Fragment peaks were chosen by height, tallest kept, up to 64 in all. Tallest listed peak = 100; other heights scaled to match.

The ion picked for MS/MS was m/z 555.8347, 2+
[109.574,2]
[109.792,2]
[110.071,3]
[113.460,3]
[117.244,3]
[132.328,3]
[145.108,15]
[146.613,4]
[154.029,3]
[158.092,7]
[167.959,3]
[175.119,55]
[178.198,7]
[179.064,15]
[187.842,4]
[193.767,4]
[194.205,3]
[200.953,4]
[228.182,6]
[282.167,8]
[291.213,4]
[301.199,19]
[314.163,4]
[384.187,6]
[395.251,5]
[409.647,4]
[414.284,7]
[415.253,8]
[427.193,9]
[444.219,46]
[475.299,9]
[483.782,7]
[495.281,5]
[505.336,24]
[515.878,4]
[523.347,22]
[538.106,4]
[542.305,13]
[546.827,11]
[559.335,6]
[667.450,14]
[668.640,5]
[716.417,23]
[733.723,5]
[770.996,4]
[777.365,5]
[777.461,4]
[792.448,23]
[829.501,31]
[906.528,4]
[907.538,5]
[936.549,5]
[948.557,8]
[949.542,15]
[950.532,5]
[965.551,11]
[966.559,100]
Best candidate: [iTRAQ4plex]-HLK[iTRAQ4plex]PGDR
Confidence in the match: fair
Other contenders: none
Measured neutral mass: 1109.655 Da
Ions assigned: y1 175.119; y4 444.219; y5 716.417; y6 829.501; y6^2 415.253; b1 282.167; b2 395.251; b3 667.450; b6 936.549; y1-17 158.092; y4-17 427.193; precursor-18^2 546.827; internal-K[iTRAQ4plex]PGD 542.305; imm H 110.071; tag ion 145.108

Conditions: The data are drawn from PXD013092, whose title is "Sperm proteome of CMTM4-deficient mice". In terms of species, the sample is from Mus musculus. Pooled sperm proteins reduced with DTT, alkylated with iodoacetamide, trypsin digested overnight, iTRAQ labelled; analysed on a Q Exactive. Experimental condition: material: sperm; itraq mix: Cmtm4 knockout and wild type. The protease here was trypsin. Source instrument: Q Exactive.